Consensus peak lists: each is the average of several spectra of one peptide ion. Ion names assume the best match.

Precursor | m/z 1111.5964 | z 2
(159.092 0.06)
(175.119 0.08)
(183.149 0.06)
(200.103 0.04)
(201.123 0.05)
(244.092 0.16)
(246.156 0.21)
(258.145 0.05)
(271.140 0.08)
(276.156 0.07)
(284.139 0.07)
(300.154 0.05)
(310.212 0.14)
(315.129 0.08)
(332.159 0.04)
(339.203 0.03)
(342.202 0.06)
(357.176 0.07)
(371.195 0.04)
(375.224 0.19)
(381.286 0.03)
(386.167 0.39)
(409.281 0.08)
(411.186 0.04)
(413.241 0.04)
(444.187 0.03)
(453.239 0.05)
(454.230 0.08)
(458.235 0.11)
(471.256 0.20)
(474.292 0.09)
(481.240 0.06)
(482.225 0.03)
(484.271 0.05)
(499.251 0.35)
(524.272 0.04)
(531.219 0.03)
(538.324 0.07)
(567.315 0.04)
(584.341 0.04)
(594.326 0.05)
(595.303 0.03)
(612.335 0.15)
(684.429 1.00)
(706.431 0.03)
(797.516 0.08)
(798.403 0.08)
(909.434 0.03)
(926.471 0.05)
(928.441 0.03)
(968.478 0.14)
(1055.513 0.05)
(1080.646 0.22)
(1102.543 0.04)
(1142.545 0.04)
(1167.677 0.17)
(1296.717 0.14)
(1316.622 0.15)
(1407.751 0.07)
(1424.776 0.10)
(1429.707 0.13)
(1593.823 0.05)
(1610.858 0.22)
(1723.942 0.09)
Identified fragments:
* 159.092 = imm W
* 200.103 = AQ internal
* 244.092 = QD internal
* 258.145 = y2-H2O+
* 271.140 = b3+
* 276.156 = y2+
* 284.139 = PW internal
* 310.212 = PLV internal
* 315.129 = AQD internal
* 342.202 = DII internal
* 357.176 = QDI internal
* 375.224 = y3+
* 386.167 = b4+
* 409.281 = PLVV internal
* 444.187 = WQE internal
* 471.256 = a5+
* 474.292 = y4+
* 481.240 = b5-H2O+
* 482.225 = b5-NH3+
* 499.251 = b5+
* 531.219 = WQES internal
* 538.324 = PLVVE internal
* 584.341 = y10++
* 594.326 = b6-H2O+
* 595.303 = b6-NH3+
* 612.335 = b6+
* 684.429 = y6+
* 706.431 = PWIPLV internal
* 797.516 = y7+
* 926.471 = b8+
* 1055.513 = b9+
* 1080.646 = y9+
* 1142.545 = b10+
* 1167.677 = y10+
* 1296.717 = y11+
* 1407.751 = y12-NH3+
* 1424.776 = y12+
* 1593.823 = y13-NH3+
* 1610.858 = y13+
* 1723.942 = y14+
Shortlist:
#1 AAQDIIWQESPWIPLVVEK (confidence 99%)
Modified residues: none | Elemental formula: C105H160N24O29 | Bonds covered: 13 of 18

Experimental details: Derived from Escherichia coli. The peptide ions were fragmented by HCD.